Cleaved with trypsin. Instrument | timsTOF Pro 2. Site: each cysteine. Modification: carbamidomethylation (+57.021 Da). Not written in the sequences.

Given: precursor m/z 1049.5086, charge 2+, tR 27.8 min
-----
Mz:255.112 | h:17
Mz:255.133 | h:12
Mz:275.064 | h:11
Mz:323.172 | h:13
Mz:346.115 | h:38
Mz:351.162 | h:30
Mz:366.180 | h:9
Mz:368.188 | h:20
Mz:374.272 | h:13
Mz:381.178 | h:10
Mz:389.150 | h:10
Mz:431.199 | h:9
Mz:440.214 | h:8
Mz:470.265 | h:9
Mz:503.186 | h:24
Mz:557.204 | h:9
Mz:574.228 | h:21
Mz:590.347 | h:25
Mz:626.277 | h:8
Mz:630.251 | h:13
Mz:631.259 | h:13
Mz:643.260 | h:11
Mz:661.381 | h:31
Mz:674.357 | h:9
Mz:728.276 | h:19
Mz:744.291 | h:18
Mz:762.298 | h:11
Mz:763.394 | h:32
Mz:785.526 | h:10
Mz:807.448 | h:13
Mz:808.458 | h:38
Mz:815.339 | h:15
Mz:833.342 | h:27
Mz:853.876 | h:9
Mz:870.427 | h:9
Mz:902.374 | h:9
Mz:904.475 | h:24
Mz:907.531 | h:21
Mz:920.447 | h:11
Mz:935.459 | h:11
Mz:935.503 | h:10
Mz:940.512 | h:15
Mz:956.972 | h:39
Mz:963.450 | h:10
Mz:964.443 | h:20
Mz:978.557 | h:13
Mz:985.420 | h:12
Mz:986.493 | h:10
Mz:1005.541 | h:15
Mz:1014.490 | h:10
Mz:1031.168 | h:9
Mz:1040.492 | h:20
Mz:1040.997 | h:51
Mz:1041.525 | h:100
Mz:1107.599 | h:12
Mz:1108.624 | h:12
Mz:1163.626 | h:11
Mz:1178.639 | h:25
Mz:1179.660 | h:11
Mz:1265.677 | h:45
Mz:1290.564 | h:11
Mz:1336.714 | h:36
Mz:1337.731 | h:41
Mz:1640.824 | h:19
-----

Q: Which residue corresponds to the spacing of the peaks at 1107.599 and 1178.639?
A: Observed 71.040, residue mass 71.037, matched to alanine (A).

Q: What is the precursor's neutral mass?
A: A neutral mass of 2097.003 Da follows from (m/z − 1.00728) × 2.

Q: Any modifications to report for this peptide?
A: None.

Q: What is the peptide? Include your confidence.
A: ANCIDSTASAEAVFASEVKK
Match probability: 99%

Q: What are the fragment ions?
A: y3 374.272; y5 590.347; y6 661.381; y7 808.458; y8 907.531; y9 978.557; y10 1107.599; y11 1178.639; y12 1265.677; y13 1336.714; y18(2+) 956.972; b3 346.115; b5 574.228; b7 762.298; b8 833.342; b13 1290.564; b5-NH3 557.204; b6-H2O 643.260; b7-H2O 744.291; b8-H2O 815.339; b9-H2O 902.374; precursor-H2O(2+) 1040.492; precursor-NH3(2+) 1040.997; CID internal 389.150; NCID internal 503.186

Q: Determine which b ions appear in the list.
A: b3, b5, b7, b8 and b13.